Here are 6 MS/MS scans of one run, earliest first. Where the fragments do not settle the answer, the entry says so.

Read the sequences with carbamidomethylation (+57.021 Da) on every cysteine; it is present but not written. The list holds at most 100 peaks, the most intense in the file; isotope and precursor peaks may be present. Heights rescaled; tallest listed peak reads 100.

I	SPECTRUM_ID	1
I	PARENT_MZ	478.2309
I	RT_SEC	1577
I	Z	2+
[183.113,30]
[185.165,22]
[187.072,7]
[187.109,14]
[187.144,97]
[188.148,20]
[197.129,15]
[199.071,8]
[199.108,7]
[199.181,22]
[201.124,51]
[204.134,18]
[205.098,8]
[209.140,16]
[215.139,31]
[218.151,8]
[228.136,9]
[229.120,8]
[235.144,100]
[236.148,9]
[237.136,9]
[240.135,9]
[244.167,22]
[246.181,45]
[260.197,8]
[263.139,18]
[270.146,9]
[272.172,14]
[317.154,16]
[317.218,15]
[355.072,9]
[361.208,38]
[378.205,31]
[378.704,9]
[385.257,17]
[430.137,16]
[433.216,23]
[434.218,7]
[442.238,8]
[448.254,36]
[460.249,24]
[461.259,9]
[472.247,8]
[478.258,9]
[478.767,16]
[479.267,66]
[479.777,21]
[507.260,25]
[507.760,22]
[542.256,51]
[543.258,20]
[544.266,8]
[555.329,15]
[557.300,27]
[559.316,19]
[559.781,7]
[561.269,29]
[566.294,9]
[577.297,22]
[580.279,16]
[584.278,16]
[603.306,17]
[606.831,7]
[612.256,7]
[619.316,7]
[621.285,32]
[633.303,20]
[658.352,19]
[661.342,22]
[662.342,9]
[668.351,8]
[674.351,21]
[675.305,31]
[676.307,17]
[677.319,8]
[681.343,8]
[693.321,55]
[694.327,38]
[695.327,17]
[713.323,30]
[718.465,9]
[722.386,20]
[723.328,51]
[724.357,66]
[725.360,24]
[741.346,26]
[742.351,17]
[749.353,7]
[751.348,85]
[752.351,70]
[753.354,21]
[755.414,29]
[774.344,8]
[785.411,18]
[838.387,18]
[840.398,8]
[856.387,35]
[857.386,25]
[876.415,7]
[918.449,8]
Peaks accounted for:
- y(2)+ +VK, 246.181
- y(3)+ +D, 361.208
- y(5)+ +NW(diox), 693.321
- y(6)+ +Y, 856.387
- b(2)+ +VY, 263.139
- y(4)-H2O+, 561.269
- y(5)-H2O+, 675.305
- a(2)+, 235.144
- a(2)+ isotope, 236.148
- y(5)-H2O+ isotope, 676.307
- y(5)+ isotope, 694.327
- y(5)+ 2nd isotope, 695.327
- y(6)+ isotope, 857.386
Potential peptides: {"VYNW(diox)DVK": "good"}

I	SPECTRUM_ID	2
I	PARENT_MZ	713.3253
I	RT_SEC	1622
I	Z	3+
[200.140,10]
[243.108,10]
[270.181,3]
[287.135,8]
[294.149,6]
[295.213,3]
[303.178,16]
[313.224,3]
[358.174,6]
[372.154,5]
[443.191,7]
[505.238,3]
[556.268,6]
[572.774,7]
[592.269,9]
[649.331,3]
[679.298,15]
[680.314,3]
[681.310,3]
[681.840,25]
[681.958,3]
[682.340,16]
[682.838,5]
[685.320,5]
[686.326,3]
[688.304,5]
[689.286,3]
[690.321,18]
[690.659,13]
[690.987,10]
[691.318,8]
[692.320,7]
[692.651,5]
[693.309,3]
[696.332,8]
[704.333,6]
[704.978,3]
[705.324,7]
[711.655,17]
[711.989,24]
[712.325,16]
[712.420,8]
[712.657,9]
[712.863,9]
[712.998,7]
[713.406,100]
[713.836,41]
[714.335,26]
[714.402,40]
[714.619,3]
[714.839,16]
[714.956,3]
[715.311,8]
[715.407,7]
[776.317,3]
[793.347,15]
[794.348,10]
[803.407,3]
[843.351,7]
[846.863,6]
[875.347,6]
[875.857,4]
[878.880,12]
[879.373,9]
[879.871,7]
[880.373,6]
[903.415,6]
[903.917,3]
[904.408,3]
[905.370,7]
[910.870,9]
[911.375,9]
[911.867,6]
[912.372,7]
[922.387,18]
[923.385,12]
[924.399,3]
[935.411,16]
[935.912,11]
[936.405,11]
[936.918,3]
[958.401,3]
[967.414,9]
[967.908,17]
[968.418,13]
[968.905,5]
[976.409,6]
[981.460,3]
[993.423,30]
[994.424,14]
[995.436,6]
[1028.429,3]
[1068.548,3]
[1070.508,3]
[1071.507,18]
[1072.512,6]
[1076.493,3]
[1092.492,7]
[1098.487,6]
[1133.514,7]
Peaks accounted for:
- y(2)+ +QR, 303.178
- y(4)+ +SD, 505.238
- y(5)+ +S, 592.269
- y(6)+ +S, 679.298
- y(7)+ +N, 793.347
- y(8)+ +E, 922.387
- y(9)+ +A, 993.423
- y(10)+ +V, 1092.492
- b(2)+ +NQ, 243.108
- b(3)+ +E, 372.154
- b(4)+ +A, 443.191
- b(5)+ +L, 556.268
- b(10)++, 572.774
- y(7)-NH3+, 776.317
- y(8)-NH3+, 905.370
- y(9)-NH3+, 976.409
- y(7)+ isotope, 794.348
- y(8)+ isotope, 923.385
- y(9)+ isotope, 994.424
- y(9)+ 2nd isotope, 995.436
Potential peptides: {"NQEALRM(ox)AN(deam)VAENSSSDQR isolated at M+1": "good"}

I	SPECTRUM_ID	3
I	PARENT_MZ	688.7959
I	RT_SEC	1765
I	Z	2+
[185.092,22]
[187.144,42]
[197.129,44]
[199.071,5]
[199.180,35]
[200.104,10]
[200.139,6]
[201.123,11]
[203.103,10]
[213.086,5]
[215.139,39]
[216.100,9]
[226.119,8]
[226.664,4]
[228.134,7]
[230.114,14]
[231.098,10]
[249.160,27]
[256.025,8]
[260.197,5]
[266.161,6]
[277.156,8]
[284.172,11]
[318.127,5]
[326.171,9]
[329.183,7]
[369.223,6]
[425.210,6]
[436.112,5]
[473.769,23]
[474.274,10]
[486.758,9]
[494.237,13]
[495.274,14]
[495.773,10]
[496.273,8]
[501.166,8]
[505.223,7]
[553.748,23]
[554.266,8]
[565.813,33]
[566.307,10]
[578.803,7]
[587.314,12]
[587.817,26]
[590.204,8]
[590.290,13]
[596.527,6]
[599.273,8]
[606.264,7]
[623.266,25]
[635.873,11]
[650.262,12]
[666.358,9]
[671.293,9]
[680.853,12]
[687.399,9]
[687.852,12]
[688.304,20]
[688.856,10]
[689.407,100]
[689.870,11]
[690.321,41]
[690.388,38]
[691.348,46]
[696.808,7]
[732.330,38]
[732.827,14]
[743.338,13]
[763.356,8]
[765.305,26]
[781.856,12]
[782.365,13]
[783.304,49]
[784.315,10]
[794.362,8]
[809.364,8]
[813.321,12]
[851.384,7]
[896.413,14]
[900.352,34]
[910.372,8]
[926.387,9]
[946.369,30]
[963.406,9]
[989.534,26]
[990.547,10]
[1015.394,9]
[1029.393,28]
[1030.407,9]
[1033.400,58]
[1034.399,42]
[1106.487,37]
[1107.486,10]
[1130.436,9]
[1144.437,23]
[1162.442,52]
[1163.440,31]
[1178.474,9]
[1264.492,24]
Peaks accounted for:
- y(3)+ +TW(diox)R, 494.237
- y(5)+ +CE, 783.304
- y(6)+ +Y, 946.369
- y(7)+ +S, 1033.400
- y(8)+ +E, 1162.442
- b(2)+ +LT, 215.139
- y(5)-H2O+, 765.305
- y(7)-H2O+, 1015.394
- y(8)-H2O+, 1144.437
- b(2)-H2O+, 197.129
- b(3)-H2O+, 326.171
- a(2)+, 187.144
- TES internal, 318.127
- y(7)+ isotope, 1034.399
- y(8)+ isotope, 1163.440
Potential peptides: {"LTESYCETW(diox)R": "good"}

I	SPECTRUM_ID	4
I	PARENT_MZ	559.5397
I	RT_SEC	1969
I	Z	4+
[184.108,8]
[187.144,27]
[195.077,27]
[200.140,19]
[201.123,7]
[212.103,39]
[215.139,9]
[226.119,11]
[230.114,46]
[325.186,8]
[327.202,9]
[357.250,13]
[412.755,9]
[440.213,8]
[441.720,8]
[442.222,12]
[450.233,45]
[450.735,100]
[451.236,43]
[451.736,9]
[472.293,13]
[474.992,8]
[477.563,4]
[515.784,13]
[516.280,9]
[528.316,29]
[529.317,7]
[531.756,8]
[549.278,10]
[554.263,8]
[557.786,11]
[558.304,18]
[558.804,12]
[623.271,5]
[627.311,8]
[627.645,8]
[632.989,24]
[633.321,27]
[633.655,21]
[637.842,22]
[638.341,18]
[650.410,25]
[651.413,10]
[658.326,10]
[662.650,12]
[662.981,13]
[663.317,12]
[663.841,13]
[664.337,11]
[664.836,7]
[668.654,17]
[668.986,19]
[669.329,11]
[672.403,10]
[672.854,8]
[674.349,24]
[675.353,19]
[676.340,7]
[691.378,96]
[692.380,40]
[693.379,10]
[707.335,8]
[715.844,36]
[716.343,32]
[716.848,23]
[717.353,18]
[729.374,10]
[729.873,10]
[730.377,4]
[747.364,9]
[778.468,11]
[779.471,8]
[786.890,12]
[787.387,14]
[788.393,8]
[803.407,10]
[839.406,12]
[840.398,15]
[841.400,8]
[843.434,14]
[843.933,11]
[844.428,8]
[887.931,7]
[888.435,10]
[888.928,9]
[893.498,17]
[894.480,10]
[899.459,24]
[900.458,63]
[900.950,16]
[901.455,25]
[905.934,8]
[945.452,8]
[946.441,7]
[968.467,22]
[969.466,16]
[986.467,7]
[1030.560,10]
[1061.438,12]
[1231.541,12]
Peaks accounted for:
- y(3)+ +PIK, 357.250
- y(5)+ +GN, 528.316
- y(6)+ +Y, 691.378
- b(2)+ +AK, 200.140
- b(13)++, 658.326
- b(14)++ +D, 715.844
- b(14)+++, 477.563
- y(6)-NH3+, 674.349
- b(14)-NH3++, 707.335
- y(5)+ isotope, 529.317
- y(6)-NH3+ isotope, 675.353
- y(6)+ isotope, 692.380
- y(6)+ 2nd isotope, 693.379
- b(14)++ isotope, 716.343
- b(14)++ 2nd isotope, 716.848
- b(14)++ 3rd isotope, 717.353
Potential peptides: {"AKAVSEKEVDSGNDIYGNPIK isolated at M+1": "good"}

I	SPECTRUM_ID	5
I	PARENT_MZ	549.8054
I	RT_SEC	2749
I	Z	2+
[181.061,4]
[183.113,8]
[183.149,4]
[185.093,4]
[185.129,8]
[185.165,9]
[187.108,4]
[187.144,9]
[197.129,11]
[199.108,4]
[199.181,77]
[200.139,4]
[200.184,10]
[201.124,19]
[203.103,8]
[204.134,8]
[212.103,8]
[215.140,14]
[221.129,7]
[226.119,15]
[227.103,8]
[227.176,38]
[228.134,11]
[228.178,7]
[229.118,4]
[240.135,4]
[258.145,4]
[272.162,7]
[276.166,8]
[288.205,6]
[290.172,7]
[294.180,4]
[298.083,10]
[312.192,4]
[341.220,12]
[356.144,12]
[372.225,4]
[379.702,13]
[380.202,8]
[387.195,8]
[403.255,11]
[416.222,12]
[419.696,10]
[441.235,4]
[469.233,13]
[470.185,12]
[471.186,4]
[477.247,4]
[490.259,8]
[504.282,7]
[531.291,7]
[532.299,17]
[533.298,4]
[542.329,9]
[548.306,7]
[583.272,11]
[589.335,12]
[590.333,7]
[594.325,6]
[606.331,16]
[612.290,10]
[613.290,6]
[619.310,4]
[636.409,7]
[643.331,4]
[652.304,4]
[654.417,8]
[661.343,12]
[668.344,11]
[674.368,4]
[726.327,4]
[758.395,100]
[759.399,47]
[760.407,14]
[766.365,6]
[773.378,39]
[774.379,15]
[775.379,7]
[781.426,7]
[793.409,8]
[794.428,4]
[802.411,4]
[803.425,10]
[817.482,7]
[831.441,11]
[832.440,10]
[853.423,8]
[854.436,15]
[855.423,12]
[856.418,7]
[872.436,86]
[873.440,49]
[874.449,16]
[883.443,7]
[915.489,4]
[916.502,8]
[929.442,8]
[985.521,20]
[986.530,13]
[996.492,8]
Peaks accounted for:
- y(2)+ +E(me)K, 290.172
- y(3)+ +I, 403.255
- y(4)+ +E, 532.299
- y(5)+ +E, 661.343
- y(6)+ +P, 758.395
- y(6)++, 379.702
- y(7)+ +N, 872.436
- y(8)+ +L, 985.521
- b(2)+ +IL, 227.176
- b(3)+ +N, 341.220
- y(2)-H2O+, 272.162
- y(5)-H2O+, 643.331
- a(2)+, 199.181
- PE-CO internal, 199.108
- LN-CO internal, 200.139
- NP internal, 212.103
- PE internal, 227.103
- LN internal, 228.134
- PEE internal, 356.144
- PEEI internal, 469.233
- PEEIE(me) internal, 612.290
- a(2)+ isotope, 200.184
- b(2)+ isotope, 228.178
- y(6)++ isotope, 380.202
- y(4)+ isotope, 533.298
- PEEIE(me) internal isotope, 613.290
- y(6)+ isotope, 759.399
- y(6)+ 2nd isotope, 760.407
- y(7)+ isotope, 873.440
- y(7)+ 2nd isotope, 874.449
- y(8)+ isotope, 986.530
Potential peptides: {"ILNPEEIE(me)K": "good"}

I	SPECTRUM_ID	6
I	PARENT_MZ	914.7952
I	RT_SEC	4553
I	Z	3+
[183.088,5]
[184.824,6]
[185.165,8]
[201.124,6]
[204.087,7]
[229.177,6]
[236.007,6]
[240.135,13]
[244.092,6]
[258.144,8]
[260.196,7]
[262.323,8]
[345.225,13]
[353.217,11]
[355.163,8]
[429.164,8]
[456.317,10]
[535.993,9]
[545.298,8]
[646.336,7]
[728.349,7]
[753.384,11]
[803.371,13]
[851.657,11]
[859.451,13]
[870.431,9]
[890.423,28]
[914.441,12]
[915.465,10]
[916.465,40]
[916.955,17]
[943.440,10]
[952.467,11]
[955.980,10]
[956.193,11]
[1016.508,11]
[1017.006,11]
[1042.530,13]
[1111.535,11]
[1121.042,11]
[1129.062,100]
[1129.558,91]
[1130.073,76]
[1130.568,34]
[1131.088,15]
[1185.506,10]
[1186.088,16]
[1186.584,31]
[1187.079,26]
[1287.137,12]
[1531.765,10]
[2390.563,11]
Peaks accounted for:
- y(3)+ +AVR, 345.225
- y(8)+, 890.423
- y(19)++, 1129.062
- y(20)++ +N, 1186.088
- b(3)+ +GIS, 258.144
- b(3)-H2O+, 240.135
- b(4)-H2O+, 353.217
- PEQ internal, 355.163
- y(19)++ isotope, 1129.558
- y(20)++ isotope, 1186.584
- y(20)++ 2nd isotope, 1187.079
Potential peptides: {"GISLNPEQWSQLKEQISDIDDAVR isolated at M+1": "speculative", "GISLNPEQWSQ(deam)LKEQISDIDDAVR": "speculative", "GISLNPEQWSQLKEQ(deam)ISDIDDAVR": "speculative", "GISLN(deam)PEQWSQLKEQISDIDDAVR": "speculative"}

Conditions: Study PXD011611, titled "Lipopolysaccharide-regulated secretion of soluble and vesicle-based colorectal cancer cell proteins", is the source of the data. Taxonomy: Homo sapiens. Sample conditions: health: colorectal cancer. Digestion protease: trypsin. Measured on Q Exactive (HCD).